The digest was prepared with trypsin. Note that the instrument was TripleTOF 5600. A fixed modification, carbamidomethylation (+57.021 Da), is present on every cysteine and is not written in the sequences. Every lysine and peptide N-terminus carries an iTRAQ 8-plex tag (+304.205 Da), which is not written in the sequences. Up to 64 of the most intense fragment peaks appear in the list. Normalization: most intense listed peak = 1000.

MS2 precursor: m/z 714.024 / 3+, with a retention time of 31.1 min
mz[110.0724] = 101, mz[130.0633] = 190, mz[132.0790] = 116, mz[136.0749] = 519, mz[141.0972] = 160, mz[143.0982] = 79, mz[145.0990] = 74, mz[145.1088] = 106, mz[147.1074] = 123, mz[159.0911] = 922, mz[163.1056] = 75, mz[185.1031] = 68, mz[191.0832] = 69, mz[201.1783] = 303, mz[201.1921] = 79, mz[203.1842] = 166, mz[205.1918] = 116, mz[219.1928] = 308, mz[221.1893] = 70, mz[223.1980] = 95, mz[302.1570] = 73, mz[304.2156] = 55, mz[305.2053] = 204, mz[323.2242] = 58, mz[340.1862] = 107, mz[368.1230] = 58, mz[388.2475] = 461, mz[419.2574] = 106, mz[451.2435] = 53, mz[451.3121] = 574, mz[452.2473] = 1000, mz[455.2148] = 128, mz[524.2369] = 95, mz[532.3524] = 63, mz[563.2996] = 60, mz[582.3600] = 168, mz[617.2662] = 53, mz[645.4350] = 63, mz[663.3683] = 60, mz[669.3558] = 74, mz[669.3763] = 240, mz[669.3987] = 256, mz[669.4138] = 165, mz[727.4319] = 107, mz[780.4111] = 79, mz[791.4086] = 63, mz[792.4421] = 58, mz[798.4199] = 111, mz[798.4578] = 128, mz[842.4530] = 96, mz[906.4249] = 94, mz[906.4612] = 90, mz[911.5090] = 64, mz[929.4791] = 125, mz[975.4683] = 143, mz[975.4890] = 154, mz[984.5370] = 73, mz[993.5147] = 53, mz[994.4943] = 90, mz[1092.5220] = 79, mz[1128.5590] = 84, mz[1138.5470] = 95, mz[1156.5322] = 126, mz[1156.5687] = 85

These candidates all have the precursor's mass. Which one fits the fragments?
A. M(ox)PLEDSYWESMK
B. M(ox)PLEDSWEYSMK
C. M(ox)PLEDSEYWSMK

A (M(ox)PLEDSYWESMK).

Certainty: very high
Annotation: 136.0749: immonium Y | 159.0911: immonium W | 340.1862: int. PLE | 451.3121: y1 | 452.2473: b1 | 455.2148: int. PLED | 582.3600: y2 | 669.3987: y3 | 727.4319: b4-64 | 780.4111: y4-18 | 798.4199: y4 | 842.4530: b5-64 | 906.4612: b5 | 975.4683: b6-18 | 1128.5590: a7 | 1138.5470: b7-18 | 1156.5322: b7